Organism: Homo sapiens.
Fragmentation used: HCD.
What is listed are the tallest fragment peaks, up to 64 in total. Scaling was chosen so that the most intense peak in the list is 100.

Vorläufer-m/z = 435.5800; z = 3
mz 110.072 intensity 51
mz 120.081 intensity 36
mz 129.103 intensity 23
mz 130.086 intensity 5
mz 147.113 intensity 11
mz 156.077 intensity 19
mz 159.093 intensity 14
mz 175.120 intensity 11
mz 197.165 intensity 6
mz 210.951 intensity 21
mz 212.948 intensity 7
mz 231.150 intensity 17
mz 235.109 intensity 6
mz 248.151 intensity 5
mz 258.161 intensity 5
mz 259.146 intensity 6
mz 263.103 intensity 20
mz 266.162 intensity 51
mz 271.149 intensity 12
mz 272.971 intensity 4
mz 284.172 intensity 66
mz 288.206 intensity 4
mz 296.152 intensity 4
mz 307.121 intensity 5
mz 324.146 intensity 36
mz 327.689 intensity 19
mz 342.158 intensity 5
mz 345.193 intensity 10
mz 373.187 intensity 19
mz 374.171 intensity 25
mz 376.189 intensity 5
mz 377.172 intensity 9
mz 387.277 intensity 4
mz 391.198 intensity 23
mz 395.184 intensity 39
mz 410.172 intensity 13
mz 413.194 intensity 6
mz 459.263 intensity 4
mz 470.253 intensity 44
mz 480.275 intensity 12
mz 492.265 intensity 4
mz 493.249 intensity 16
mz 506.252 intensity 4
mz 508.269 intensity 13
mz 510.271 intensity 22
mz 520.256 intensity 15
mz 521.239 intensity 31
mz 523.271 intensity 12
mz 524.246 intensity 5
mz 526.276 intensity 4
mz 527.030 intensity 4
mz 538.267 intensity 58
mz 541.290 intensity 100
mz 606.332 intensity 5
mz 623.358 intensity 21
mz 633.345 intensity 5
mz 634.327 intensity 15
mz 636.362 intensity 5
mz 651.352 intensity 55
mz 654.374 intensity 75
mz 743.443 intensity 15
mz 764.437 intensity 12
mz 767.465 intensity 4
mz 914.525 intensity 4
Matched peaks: y1 +K at 147.11 | y2 +H at 284.17 | y3 +W at 470.25 | y4 +A at 541.29 | y4++ at 271.15 | y5 +L at 654.37 | y5++ at 327.69 | y6 +L at 767.47 | y7 +F at 914.53 | b3 +KFD at 391.20 | b4 +F at 538.27 | b5 +L at 651.35 | b6 +L at 764.44 | y1-H2O at 129.10 | y1-NH3 at 130.09 | y2-H2O at 266.16 | b2-H2O at 258.16 | b2-NH3 at 259.15 | b3-H2O at 373.19 | b3-NH3 at 374.17 | b4-H2O at 520.26 | b4-NH3 at 521.24 | b5-H2O at 633.35 | b5-NH3 at 634.33 | a4 at 510.27 | a5 at 623.36 | int(FD-CO) at 235.11 | int(FD) at 263.10 | int(WH-CO) at 296.15 | int(WH) at 324.15 | int(DFL) at 376.19 | int(AWH) at 395.18 | int(FDF) at 410.17 | int(LAWH) at 508.27 | Imm-H at 110.07 | Imm-F at 120.08 | Imm-W at 159.09
Putative peptide: KFDFLLAWHK
ID confidence: 0.90
Modified residues: none
Elemental formula: C66H93N15O13
Theoretical neutral mass: 1303.7077 Da
Precursor mass error: +8.0 ppm
From protein: Ribonuclease P protein subunit p40 (RPP40, O75818)
Measured neutral mass: 1303.718 Da